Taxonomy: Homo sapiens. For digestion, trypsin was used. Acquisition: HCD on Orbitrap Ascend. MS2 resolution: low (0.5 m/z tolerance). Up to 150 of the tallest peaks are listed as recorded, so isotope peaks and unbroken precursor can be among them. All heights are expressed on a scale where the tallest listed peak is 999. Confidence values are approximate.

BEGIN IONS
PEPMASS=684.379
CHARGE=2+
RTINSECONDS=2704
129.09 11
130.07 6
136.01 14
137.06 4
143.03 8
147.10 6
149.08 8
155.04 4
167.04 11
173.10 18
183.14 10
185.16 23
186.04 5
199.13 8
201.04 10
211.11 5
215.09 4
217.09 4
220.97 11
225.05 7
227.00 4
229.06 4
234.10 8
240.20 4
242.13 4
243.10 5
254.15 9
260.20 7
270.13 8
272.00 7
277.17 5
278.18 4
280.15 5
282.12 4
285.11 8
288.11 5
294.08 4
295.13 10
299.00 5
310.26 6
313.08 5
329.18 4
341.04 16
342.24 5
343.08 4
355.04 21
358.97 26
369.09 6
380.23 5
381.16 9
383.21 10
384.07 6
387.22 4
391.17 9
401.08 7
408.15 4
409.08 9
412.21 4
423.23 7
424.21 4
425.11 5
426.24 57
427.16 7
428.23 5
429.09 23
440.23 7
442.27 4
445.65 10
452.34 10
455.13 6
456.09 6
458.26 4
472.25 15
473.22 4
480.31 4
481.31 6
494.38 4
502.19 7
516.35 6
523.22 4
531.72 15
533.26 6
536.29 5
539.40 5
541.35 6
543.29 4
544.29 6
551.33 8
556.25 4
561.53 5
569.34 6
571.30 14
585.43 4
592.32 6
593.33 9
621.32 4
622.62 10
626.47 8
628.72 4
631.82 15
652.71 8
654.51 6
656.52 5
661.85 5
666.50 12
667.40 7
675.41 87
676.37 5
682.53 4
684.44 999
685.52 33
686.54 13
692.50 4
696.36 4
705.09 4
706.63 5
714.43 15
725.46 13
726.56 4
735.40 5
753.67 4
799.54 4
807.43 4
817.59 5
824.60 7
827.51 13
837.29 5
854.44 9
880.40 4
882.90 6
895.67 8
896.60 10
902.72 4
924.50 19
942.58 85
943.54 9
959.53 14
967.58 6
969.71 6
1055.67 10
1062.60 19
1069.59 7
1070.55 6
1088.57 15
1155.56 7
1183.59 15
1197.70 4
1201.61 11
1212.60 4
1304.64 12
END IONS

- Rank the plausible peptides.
  R(+10)LEAAYLDLQR(+10) (0.99)

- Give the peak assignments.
  136.01 [immonium Y], 167.04 [y1-H2O], 185.16 [y1], 280.15 [b2], 295.13 [y2-H2O], 391.17 [b3-H2O], 426.24 [y3], 427.16 [y3 13C], 452.34 [a4], 480.31 [b4], 533.26 [b5-H2O], 541.35 [y4], 551.33 [b5], 675.41 [precursor-H2O++], 696.36 [b6-H2O], 714.43 [b6], 827.51 [b7], 924.50 [b8-H2O], 942.58 [b8], 943.54 [b8 13C], 959.53 [y8], 1055.67 [b9], 1088.57 [y9], 1183.59 [b10], 1201.61 [y10]